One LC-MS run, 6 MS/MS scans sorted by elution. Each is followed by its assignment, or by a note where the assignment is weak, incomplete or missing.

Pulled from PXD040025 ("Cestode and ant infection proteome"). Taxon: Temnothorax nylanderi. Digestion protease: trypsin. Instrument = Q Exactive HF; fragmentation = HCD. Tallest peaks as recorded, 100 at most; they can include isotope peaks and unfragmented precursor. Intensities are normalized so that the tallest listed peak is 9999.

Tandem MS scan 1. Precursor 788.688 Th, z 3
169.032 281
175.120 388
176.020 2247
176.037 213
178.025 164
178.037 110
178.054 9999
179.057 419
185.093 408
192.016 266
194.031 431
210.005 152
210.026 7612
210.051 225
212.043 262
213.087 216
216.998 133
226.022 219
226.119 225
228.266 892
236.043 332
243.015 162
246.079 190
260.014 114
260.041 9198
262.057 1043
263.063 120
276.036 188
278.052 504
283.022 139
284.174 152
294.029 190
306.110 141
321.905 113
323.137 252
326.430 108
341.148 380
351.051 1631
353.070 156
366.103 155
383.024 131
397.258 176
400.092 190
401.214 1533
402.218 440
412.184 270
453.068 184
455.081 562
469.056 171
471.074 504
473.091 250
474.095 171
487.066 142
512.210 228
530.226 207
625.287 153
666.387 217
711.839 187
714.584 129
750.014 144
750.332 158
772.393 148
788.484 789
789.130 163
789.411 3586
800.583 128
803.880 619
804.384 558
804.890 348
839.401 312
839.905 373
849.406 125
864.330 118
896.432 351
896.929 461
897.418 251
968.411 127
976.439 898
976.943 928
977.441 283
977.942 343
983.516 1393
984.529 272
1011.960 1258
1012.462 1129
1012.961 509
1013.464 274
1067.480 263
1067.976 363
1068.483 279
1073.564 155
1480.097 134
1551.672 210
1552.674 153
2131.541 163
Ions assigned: 401.214 y3, 1011.960 y18(2+), 1012.462 y18(2+) isotope, 976.943 y17(2+) isotope, 976.439 y17(2+), 803.880 y14(2+), 804.384 y14(2+) isotope, 1012.961 y18(2+) 2nd isotope, 896.929 y16(2+) isotope, 402.218 y3 isotope, 185.093 a2, 175.120 y1, 341.148 b3, 839.905 y15(2+) isotope, 1067.976 y19-17(2+) isotope, 896.432 y16(2+), 804.890 y14(2+) 2nd isotope, 977.942 y17(2+) 3rd isotope, 839.401 y15(2+), 977.441 y17(2+) 2nd isotope, 1068.483 y19-17(2+) 2nd isotope, 1013.464 y18(2+) 3rd isotope, 412.184 b4, 1067.480 y19-17(2+), 323.137 b3-18, 213.087 b2, 750.014 y20(3+)
Proposed peptide: DPQAC(+57.02)NAGQAQYNSVSRDPER as its M+1 isotope [90%]

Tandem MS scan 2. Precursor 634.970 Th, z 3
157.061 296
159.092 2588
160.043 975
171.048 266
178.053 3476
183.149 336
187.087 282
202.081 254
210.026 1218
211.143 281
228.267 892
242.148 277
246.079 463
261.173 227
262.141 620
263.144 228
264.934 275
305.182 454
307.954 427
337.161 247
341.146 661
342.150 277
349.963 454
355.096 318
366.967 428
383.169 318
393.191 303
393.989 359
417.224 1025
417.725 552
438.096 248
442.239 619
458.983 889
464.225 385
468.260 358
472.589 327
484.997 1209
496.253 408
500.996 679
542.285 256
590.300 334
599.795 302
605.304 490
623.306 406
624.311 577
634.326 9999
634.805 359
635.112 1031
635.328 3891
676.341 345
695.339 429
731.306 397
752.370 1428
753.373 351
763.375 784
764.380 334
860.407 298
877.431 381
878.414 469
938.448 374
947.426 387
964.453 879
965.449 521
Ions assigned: 159.092 imm(W), 752.370 b8, 964.453 y9, 763.375 y7, 442.239 y4, 624.311 b6, 965.449 y9 isotope, 605.304 y5, 305.182 y3, 496.253 b5, 947.426 y9-17, 938.448 b9, 468.260 a5, 753.373 b8 isotope, 676.341 y6, 764.380 y7 isotope, 383.169 b4
Proposed peptide: SGTHLQAGWSNSAYHASK as its M+1 isotope [99%]

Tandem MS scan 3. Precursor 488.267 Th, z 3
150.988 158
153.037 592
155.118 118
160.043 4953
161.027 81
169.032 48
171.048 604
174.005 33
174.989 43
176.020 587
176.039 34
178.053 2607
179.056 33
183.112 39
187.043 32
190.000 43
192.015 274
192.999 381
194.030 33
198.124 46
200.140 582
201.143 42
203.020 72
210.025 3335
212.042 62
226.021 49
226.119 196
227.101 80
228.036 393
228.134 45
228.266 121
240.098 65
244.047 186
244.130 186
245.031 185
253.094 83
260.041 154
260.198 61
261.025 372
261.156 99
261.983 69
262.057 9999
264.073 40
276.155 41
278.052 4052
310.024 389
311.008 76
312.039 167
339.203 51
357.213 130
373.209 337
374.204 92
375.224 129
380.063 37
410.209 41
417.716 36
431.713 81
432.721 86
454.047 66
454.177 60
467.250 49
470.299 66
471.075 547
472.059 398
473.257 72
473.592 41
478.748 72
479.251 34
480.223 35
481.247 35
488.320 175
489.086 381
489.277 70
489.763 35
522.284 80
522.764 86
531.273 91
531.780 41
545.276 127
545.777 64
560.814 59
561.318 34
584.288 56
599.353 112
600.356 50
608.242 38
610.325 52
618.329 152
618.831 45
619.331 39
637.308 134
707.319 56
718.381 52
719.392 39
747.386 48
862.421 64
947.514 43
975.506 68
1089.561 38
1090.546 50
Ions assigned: 200.140 a2, 244.130 y2-17, 618.329 y10(2+), 357.213 y3-17, 545.276 b9(2+), 599.353 y5, 261.156 y2, 432.721 b7(2+), 545.777 b9(2+) isotope, 560.814 y9(2+), 600.356 y5 isotope, 618.831 y10(2+) isotope, 228.134 b2, 201.143 a2 isotope, 619.331 y10(2+) 2nd isotope, 1089.561 b9, 481.247 b8(2+), 480.223 b4, 561.318 y9(2+) isotope
Proposed peptide: (+57.02)-GLDHIRDPQLNK [30%]; else other [70%]

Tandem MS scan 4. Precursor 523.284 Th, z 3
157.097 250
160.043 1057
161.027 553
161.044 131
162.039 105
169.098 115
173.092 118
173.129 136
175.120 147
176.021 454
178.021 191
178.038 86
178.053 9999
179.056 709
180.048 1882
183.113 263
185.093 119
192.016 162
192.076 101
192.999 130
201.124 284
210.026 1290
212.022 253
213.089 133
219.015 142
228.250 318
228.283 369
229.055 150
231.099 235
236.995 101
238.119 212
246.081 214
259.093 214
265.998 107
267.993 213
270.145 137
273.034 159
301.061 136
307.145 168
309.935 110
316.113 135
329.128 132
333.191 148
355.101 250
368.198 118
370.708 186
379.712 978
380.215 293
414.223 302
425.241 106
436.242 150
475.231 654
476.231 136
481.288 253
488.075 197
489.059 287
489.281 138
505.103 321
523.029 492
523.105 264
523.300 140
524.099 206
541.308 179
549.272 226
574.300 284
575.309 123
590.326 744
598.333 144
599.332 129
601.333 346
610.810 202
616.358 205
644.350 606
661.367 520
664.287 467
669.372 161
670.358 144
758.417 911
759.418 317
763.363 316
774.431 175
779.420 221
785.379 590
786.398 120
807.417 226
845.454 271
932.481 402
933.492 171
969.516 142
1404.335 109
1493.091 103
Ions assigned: 785.379 b7, 549.272 y10(2+), 610.810 b11(2+), 541.308 b5, 669.372 y6, 598.333 y5, 670.358 b6, 969.516 b9, 599.332 y5 isotope
Proposed peptide: RIEAAEDIAHNLSK as its M+1 isotope [65%]; else other [35%]

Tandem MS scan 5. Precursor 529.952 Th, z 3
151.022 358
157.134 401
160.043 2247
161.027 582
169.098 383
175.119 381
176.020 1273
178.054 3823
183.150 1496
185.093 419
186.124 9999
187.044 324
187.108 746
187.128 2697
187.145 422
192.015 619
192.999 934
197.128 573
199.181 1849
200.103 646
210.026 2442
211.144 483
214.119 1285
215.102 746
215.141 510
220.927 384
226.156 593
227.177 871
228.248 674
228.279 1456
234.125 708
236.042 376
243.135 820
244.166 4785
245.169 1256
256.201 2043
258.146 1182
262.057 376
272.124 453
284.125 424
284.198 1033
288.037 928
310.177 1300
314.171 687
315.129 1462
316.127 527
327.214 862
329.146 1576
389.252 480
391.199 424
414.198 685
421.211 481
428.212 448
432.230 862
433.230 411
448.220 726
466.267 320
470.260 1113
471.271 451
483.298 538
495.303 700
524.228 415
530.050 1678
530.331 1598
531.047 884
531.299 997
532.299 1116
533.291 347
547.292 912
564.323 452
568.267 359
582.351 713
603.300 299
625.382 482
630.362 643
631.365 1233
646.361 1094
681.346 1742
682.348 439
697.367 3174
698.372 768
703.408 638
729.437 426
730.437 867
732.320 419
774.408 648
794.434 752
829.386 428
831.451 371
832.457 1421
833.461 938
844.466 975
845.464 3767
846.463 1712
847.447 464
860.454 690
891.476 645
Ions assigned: 697.367 b6, 681.346 y5, 310.177 y2, 327.214 b2, 698.372 b6 isotope, 794.434 y6, 495.303 b4, 891.476 y7, 421.211 y3-18, 564.323 b5-18, 682.348 y5 isotope, 568.267 y4
Proposed peptide: (+57.02)-RLPASDPILEEYK [40%]; else other [60%]

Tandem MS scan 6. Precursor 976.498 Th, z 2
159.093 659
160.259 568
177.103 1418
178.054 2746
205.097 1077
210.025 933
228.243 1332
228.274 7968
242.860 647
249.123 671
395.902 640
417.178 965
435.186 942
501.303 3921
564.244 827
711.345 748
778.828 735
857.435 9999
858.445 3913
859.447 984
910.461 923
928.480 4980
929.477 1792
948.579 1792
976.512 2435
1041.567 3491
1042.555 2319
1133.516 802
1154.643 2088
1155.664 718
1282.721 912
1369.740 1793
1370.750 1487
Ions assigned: 857.435 y9, 928.480 y10, 501.303 y5, 858.445 y9 isotope, 1041.567 y11, 1154.643 y12, 1369.740 y14, 929.477 y10 isotope, 1370.750 y14 isotope, 177.103 a2, 205.097 b2, 859.447 y9 2nd isotope, 417.178 b4-18, 435.186 b4, 910.461 y10-18, 1282.721 y13, 564.244 b5-18, 249.123 int(TF)
Proposed peptide: GFETFSQILAPSGDGPSLK as its M+1 isotope [99%]